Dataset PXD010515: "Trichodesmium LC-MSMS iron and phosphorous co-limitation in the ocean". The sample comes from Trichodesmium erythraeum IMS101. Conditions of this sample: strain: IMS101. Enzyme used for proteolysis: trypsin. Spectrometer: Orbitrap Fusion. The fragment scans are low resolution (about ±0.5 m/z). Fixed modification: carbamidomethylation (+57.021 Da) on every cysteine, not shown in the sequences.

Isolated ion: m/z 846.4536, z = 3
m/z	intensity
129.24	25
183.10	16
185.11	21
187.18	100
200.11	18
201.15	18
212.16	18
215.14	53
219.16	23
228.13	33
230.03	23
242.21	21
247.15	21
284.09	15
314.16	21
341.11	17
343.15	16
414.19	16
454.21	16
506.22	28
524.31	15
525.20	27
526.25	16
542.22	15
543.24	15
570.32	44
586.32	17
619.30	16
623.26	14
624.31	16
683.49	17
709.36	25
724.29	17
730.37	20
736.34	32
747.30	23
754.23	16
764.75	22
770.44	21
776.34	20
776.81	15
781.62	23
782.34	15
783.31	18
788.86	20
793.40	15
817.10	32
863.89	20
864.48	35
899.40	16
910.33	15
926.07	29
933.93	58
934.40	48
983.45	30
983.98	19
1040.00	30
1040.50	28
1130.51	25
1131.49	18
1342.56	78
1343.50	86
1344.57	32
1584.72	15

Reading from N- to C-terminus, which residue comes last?
That is lysine (K).

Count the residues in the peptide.
It contains 22 residues.

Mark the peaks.
506.22 -> y4; 619.30 -> y5; 782.34 -> y6; 910.33 -> y7; 1130.51 -> y9; 1342.56 -> y11; 736.34 -> y12 2+; 933.93 -> y16 2+; 215.14 -> b2; 314.16 -> b3; 200.11 -> y2-H2O; 201.15 -> y2-NH3; 525.20 -> b5-H2O; 187.18 -> a2; 414.19 -> a4; 623.26 -> y16 3+ or y10 2+; 1131.49 -> y9 13C

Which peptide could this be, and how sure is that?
{"TLVQTQLAVLKPDGYQYICQAK": "99%"}

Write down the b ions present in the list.
b2 and b3.

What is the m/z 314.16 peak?
At m/z 314.16 the ion is b3, which denotes the first 3 residues (TLV), charge 1+.

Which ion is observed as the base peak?
m/z 187.18, ion a2, the first 2 residues (TL), charge 1+, minus CO.

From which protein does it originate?
Sucraseferredoxin-like (Tery_3033, Q10ZZ0), residues 262 to 283.